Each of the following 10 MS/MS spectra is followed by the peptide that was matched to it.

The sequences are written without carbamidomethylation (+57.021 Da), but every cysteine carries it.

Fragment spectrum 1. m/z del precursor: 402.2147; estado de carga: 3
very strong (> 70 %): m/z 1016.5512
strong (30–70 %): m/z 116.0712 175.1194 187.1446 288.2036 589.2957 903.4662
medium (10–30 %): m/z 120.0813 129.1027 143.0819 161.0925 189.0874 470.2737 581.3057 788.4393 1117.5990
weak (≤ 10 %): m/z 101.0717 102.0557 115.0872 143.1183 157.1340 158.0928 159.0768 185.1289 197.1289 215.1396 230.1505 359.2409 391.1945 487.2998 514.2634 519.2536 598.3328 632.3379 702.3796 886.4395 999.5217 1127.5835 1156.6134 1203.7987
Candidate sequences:
#1 STLDRLQSER (prob. 0.99)
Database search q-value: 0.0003; Observed mass: 1203.622 Da
Ions assigned:
- 101.0717: imm(Q)
- 102.0557: imm(E)
- 158.0928: y(1)-17
- 161.0925: a(2)
- 175.1194: y(1)
- 187.1446: internal TL-28
- 189.0874: b(2)
- 197.1289: internal TL-18
- 215.1396: internal TL
- 391.1945: y(3)
- 519.2536: y(4)
- 632.3379: y(5)
- 788.4393: y(6)
- 886.4395: y(7)-17
- 903.4662: y(7)
- 999.5217: y(8)-17
- 1016.5512: y(8)
- 1117.5990: y(9)

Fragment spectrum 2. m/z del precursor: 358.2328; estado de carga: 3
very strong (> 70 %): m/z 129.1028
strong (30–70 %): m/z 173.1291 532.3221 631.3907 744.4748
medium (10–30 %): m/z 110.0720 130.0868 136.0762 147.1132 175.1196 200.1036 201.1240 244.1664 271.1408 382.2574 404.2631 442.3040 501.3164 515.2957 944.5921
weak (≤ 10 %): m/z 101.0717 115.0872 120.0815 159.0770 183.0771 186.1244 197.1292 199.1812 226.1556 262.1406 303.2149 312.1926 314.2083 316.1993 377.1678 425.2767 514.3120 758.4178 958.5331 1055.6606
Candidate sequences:
#1 KSLLVQTKR (prob. 0.99)
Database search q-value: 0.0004; Observed mass: 1071.677 Da
Ions assigned:
- 101.0717: imm(Q)
- 175.1196: y(1)
- 303.2149: y(2)
- 312.1926: b(3)-17
- 314.2083: internal SLL
- 316.1993: y(5)^2
- 404.2631: y(3)
- 425.2767: b(4)-17
- 442.3040: b(4)
- 514.3120: y(4)-18
- 515.2957: y(4)-17
- 532.3221: y(4)
- 631.3907: y(5)
- 744.4748: y(6)
- 944.5921: y(8)

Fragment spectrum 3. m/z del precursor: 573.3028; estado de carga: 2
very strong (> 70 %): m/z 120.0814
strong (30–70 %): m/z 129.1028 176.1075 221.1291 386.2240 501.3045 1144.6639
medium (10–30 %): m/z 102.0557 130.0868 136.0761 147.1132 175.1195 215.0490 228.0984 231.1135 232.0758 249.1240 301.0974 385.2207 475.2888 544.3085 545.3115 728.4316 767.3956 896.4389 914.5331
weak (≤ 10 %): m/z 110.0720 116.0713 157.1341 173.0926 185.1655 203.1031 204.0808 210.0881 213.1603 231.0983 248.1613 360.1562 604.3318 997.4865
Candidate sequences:
#1 ACSVGAVPGVTK (prob. 0.90)
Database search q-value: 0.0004; Organism: Mus musculus; Observed mass: 1144.591 Da
Ions assigned:
- 129.1028: y(1)-18
- 130.0868: y(1)-17
- 147.1132: y(1)
- 204.0808: a(2)
- 232.0758: b(2)
- 248.1613: y(2)
- 301.0974: b(3)-18
- 501.3045: y(5)
- 728.4316: y(8)
- 914.5331: y(10)

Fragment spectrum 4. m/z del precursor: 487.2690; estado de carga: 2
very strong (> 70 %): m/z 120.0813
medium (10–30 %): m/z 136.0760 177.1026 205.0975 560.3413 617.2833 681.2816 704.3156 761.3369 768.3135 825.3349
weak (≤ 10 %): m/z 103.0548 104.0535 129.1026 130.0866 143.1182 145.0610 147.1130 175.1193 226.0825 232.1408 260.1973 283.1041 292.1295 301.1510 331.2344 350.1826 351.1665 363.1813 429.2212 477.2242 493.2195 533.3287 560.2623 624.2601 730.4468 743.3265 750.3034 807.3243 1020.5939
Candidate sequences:
#1 ENGITQALK (prob. 0.90)
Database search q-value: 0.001; Organism: Mus musculus; Observed mass: 972.523 Da
Ions assigned:
- 129.1026: y(1)-18
- 130.0866: y(1)-17
- 147.1130: y(1)
- 226.0825: b(2)-18
- 260.1973: y(2)
- 283.1041: b(3)-18
- 331.2344: y(3)
- 560.3413: y(5)
- 730.4468: y(7)

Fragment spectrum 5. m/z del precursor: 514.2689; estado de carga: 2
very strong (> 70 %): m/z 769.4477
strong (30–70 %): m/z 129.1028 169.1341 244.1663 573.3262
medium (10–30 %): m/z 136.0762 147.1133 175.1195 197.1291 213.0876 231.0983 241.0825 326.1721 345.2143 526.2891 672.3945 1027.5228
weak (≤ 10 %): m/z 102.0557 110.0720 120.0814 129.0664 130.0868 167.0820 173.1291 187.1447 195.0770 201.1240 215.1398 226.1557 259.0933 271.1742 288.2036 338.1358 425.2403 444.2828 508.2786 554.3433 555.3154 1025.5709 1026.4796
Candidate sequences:
#1 EEPVEVTPK (prob. 0.99)
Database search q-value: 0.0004; Organism: Mus musculus; Observed mass: 1026.523 Da
Ions assigned:
- 102.0557: a(1)
- 129.1028: y(1)-18
- 130.0868: y(1)-17
- 147.1133: y(1)
- 169.1341: internal PV-28
- 173.1291: internal VT-28
- 197.1291: internal PV
- 201.1240: internal VT
- 226.1557: y(2)-18
- 231.0983: a(2)
- 241.0825: b(2)-18
- 244.1663: y(2)
- 259.0933: b(2)
- 326.1721: internal EPV
- 338.1358: b(3)-18
- 345.2143: y(3)
- 425.2403: internal PVEV
- 444.2828: y(4)
- 526.2891: internal PVEVT
- 555.3154: y(5)-18
- 573.3262: y(5)
- 672.3945: y(6)
- 769.4477: y(7)

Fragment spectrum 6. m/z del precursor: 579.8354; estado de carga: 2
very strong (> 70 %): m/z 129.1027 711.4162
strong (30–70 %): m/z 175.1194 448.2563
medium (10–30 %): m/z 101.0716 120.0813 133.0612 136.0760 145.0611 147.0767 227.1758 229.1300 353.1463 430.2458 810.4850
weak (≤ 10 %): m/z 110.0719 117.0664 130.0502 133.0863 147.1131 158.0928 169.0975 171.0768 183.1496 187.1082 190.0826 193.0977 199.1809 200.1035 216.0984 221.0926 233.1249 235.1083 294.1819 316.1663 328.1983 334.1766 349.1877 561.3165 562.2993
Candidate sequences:
#1 GYKVPTPIQR (prob. 0.90)
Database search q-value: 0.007; Organism: Mus musculus; Observed mass: 1157.656 Da
Ions assigned:
- 101.0716: imm(Q)
- 136.0760: imm(Y)
- 158.0928: y(1)-17
- 175.1194: y(1)
- 193.0977: a(2)
- 221.0926: b(2)
- 349.1877: b(3)
- 430.2458: b(4)-18
- 448.2563: b(4)
- 711.4162: y(6)
- 810.4850: y(7)

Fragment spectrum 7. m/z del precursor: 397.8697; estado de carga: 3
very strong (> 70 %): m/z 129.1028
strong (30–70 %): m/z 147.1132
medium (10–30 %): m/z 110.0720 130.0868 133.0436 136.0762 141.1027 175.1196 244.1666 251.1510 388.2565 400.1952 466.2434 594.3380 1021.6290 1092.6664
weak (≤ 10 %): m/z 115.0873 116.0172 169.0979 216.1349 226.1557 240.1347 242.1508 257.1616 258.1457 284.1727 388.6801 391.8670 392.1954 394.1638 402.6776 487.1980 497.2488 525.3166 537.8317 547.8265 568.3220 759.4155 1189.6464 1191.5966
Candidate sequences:
#1 CGSKAYHLQK (prob. 0.90)
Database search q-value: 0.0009; Organism: Mus musculus; Observed mass: 1190.587 Da
Ions assigned:
- 110.0720: imm(H)
- 129.1028: y(1)-18
- 130.0868: y(1)-17
- 133.0436: a(1)
- 136.0762: imm(Y)
- 147.1132: y(1)
- 257.1616: y(2)-18
- 258.1457: y(2)-17
- 388.2565: y(3)
- 391.8670: precursor-18^3
- 392.1954: precursor-17^3
- 394.1638: b(7)-17^2
- 402.6776: b(7)^2
- 487.1980: b(5)-17
- 525.3166: y(4)
- 759.4155: y(6)
- 1191.5966: precursor

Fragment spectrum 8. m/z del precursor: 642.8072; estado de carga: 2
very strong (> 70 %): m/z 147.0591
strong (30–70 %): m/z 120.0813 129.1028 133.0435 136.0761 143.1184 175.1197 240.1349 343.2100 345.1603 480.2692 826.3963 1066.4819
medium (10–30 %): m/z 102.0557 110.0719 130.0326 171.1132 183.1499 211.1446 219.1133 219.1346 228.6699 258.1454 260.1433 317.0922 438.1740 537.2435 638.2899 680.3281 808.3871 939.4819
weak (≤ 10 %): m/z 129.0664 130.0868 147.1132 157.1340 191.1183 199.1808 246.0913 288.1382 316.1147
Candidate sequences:
#1 GNEHVTIEEGLS (prob. 0.90)
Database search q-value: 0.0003; Organism: Mus musculus; Observed mass: 1283.600 Da
Ions assigned:
- 102.0557: imm(E)
- 110.0719: imm(H)
- 219.1346: y(2)
- 258.1454: y(3)-18
- 438.1740: b(4)
- 537.2435: b(5)
- 638.2899: b(6)
- 1066.4819: b(10)

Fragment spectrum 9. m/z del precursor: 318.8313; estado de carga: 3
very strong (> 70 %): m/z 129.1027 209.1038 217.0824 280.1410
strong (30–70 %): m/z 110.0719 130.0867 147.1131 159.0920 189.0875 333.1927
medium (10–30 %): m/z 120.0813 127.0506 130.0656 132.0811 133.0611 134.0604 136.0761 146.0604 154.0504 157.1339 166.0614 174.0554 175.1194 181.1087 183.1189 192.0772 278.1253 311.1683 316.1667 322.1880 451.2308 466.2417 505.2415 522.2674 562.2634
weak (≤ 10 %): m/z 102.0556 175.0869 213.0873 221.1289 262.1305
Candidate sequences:
#1 AHALGGDWK (prob. 0.99)
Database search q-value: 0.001; Organism: Mus musculus; Observed mass: 953.472 Da
Ions assigned:
- 110.0719: imm(H)
- 129.1027: y(1)-18
- 130.0867: y(1)-17
- 147.1131: y(1)
- 159.0920: imm(W)
- 181.1087: a(2)
- 209.1038: b(2)
- 262.1305: b(3)-18
- 280.1410: b(3)
- 316.1667: y(2)-17
- 322.1880: internal HAL
- 333.1927: y(2)
- 505.2415: y(4)
- 562.2634: y(5)

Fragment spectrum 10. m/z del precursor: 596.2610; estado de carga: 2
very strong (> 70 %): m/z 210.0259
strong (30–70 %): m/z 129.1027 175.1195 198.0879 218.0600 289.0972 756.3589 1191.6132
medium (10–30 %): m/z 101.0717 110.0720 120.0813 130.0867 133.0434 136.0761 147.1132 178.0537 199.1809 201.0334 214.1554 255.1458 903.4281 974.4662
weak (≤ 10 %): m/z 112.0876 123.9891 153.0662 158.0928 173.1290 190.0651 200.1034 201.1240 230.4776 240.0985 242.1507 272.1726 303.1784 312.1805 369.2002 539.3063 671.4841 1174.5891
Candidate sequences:
#1 GCAFCGGLGHR (prob. 0.99)
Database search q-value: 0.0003; Organism: Mus musculus; Observed mass: 1190.507 Da
Ions assigned:
- 110.0720: imm(H)
- 112.0876: imm(R-17)
- 120.0813: imm(F)
- 133.0434: imm(C(cam))
- 158.0928: y(1)-17
- 175.1195: y(1)
- 190.0651: a(2)
- 218.0600: b(2)
- 289.0972: b(3)
- 312.1805: y(2)
- 369.2002: y(3)
- 539.3063: y(5)
- 756.3589: y(7)
- 903.4281: y(8)
- 974.4662: y(9)

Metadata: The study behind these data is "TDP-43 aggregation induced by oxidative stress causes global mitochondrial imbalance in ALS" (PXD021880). This one is from Mus musculus. Enzyme used for proteolysis: trypsin. Data were collected on Q Exactive HF. Processing: isotope clusters collapsed and converted to charge 1; other peaks left as measured.